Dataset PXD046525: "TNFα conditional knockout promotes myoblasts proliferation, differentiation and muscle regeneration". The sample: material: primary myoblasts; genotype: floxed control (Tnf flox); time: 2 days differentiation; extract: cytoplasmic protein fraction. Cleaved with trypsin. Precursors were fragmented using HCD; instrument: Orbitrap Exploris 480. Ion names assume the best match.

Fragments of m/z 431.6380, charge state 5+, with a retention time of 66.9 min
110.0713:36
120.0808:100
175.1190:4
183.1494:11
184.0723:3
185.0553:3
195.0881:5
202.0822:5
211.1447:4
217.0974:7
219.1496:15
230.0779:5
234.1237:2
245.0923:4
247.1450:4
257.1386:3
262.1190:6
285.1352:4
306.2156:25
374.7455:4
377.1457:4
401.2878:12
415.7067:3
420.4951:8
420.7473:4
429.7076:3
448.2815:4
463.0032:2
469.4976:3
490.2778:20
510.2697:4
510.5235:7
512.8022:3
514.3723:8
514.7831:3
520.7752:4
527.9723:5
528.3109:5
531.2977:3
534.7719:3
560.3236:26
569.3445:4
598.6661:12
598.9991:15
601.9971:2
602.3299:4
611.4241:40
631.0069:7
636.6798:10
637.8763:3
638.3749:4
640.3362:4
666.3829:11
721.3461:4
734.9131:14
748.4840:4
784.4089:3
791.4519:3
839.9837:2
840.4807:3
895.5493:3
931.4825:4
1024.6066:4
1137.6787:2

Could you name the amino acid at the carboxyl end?
R, arginine.

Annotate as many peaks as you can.
Imm-H at 110.0713 | Imm-F at 120.0808 | y1 at 175.1190 | internal PI-CO at 183.1494 | internal HG at 195.0881 | internal ND-CO at 202.0822 | internal PI at 211.1447 | a2 at 219.1496 | internal ND at 230.0779 | internal FN-CO at 234.1237 | b2 at 247.1450 | internal FH-CO at 257.1386 | internal FN at 262.1190 | internal FH at 285.1352 | y5^2 at 306.2156 | y6^2 at 374.7455 | internal FND at 377.1457 | y3 at 401.2878 | y7^2 at 448.2815 | y12^3 at 490.2778 | y8^2 at 512.8022 | y4 at 514.3723 | y13^3 at 527.9723 | y13^3 isotope at 528.3109 | y14^3 at 560.3236 | y9^2 at 569.3445 | y15^3 at 598.6661 | y15^3 isotope at 598.9991 | y5 at 611.4241 | y16^3 at 636.6798 | y10^2 at 637.8763 | y10^2 isotope at 638.3749 | y11^2 at 666.3829 | y12^2 at 734.9131 | y6 at 748.4840 | y13^2 at 791.4519 | y14^2 at 839.9837 | y14^2 isotope at 840.4807 | y7 at 895.5493 | y9 at 1137.6787

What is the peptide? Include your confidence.
1. VFNDPIHGHIEFHPLLIR (confident, 99%)

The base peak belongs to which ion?
The identity of the m/z 120.0808 peak is Imm-F: the immonium ion of phenylalanine.

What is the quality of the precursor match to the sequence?
+0.1 ppm, based on a calculated m/z of 431.6380.

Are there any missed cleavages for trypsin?
None present.

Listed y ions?
y1, y3, y4, y5, y6, y7, y8, y9, y10, y11, y12, y13, y14, y15 and y16.